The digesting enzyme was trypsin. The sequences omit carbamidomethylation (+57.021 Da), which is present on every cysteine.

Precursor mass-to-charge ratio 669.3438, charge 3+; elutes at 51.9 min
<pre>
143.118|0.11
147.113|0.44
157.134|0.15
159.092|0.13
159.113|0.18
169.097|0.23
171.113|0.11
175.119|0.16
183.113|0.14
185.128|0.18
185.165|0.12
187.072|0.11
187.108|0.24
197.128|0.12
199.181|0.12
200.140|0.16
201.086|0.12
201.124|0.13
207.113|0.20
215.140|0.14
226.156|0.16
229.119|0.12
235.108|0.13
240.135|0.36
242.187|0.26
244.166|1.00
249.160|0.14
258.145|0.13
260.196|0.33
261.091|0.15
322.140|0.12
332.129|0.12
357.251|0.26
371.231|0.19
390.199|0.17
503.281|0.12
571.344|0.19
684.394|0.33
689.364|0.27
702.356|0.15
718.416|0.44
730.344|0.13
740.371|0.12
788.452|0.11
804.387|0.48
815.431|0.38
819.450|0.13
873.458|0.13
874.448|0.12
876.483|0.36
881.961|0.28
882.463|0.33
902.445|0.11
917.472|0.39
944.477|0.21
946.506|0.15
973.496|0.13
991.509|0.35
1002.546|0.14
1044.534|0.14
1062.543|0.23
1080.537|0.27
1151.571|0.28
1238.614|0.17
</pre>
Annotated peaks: 147.113 -> y1; 226.156 -> y2-H2O; 242.187 -> b2; 244.166 -> y2; 332.129 -> int. EAM; 357.251 -> y3; 371.231 -> b3; 571.344 -> y5; 684.394 -> b6; 718.416 -> y6; 815.431 -> b7; 819.450 -> y7; 876.483 -> y8; 944.477 -> b8; 973.496 -> y9-H2O; 991.509 -> y9; 1044.534 -> y10-H2O; 1062.543 -> y10
Peptide call: LKEIEAMEADGTFDVLPK - 99%
Molecular formula: C89H144N20O30S; Error: +0.9 ppm; Explained intensity: 39%; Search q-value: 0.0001; Residues the ladder does not order: L1-K2, I4-A6, D14-V15
Another precursor seems to contribute: VSAYIDWINEK (2+), giving 187.108 -> b2; 258.145 -> b3; 390.199 -> y3; 503.281 -> y4; 689.364 -> y5; 804.387 -> y6; 917.472 -> y7; 1080.537 -> y8; 1151.571 -> y9; 1238.614 -> y10